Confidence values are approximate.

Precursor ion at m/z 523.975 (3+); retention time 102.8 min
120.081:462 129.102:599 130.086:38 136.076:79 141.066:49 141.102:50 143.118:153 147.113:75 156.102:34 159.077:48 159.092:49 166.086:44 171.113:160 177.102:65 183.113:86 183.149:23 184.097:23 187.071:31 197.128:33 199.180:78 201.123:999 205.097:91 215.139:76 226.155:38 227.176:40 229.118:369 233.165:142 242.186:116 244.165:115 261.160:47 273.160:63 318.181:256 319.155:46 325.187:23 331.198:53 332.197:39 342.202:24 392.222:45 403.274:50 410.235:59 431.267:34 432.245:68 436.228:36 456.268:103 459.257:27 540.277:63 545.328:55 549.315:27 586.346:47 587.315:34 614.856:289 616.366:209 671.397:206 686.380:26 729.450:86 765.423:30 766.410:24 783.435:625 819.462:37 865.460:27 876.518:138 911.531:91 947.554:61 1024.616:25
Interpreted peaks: 147.113 y1+ +K; 244.165 y2+ +P; 331.198 y3+ +S; 459.257 y4+ +Q; 587.315 y5+ +Q; 686.380 y6+ +V; 783.435 y7+ +P; 392.222 y7++; 911.531 y8+ +K; 456.268 y8++; 1024.616 y9+ +L; 586.346 y10++ +F; 614.856 y11++ +G; 671.397 y12++ +L; 229.118 b2+ +DL; 342.202 b3+ +L; 129.102 y1-H2O+; 130.086 y1-NH3+; 226.155 y2-H2O+; 765.423 y7-H2O+; 766.410 y7-NH3+; 201.123 a2+; 143.118 internal LG-CO; 171.113 internal LG; 177.102 internal GF-CO; 197.128 internal PV; 199.180 internal LL-CO; 205.097 internal GF; 227.176 internal LL; 233.165 internal FL-CO; 242.186 internal LK; 261.160 internal FL; 318.181 internal LGF; 325.187 internal PVQ; 431.267 internal LLGF; 540.277 internal PVQQS; 120.081 immonium F
Suggested sequence: DLLGFLKPVQQSPK (0.90)
Mods: none
Monoisotopic mass: 1568.8926 Da
Explained intensity: 78%
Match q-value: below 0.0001
From protein: TLDc domain-containing protein (NEMVEDRAFT_v1g216030, A7SQY4)
Position in protein: 105-118
Taxon: Nematostella vectensis
Neutral mass: 1568.903 Da
Residues whose order the peaks leave open: D1-L2

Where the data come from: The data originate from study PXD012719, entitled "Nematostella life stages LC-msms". Source species: Nematostella vectensis. Proteins were digested with trypsin. Recorded with HCD fragmentation (instrument: Q Exactive).